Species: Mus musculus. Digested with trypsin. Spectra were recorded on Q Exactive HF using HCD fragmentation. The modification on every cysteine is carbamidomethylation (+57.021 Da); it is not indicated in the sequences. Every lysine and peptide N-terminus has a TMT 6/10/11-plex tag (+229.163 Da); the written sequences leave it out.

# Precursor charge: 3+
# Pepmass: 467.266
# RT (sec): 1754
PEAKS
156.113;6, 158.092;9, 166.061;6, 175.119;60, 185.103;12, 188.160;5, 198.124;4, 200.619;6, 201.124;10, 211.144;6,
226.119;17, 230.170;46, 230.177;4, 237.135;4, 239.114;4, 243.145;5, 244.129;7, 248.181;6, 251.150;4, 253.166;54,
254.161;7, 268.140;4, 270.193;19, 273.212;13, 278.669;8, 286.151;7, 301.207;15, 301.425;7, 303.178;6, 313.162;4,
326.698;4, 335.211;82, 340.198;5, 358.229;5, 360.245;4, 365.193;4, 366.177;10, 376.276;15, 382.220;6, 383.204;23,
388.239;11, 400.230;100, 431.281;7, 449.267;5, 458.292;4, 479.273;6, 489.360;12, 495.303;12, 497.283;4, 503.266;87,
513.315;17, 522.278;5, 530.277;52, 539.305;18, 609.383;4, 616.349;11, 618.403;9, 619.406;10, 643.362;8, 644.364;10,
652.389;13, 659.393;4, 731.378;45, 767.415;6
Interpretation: ASDLDIRPQR 99%
Modifications: only the fixed ones
Chemical formula: C56[13C]4H103N18[15N]O19
Calculated monoisotopic mass: 1398.7782 Da
Share of listed intensity explained: 66%
Backbone bonds with an ion: 9 of 9
Source protein: Unconventional myosin-IXa (Myo9a, Q8C170)
Protein's organism: Mus musculus
Annotated peaks:
400.23 → y3
503.27 → b3
335.21 → y5^2+
175.12 → y1
230.17 → intact tag
731.38 → b5
383.20 → y3-NH3
270.19 → internal IR
539.31 → y4-NH3
226.12 → internal PQ
301.21 → b1
652.39 → y5-NH3
273.21 → a1
495.30 → internal IRPQ
388.24 → b2
616.35 → b4
158.09 → y1-NH3
278.67 → y4^2+
286.15 → y2-NH3
254.16 → internal RP
767.42 → y6-NH3
303.18 → y2
200.62 → y3^2+
382.22 → y3-H2O
449.27 → y7^2+
326.70 → y5-NH3^2+
198.12 → internal PQ-CO
360.25 → a2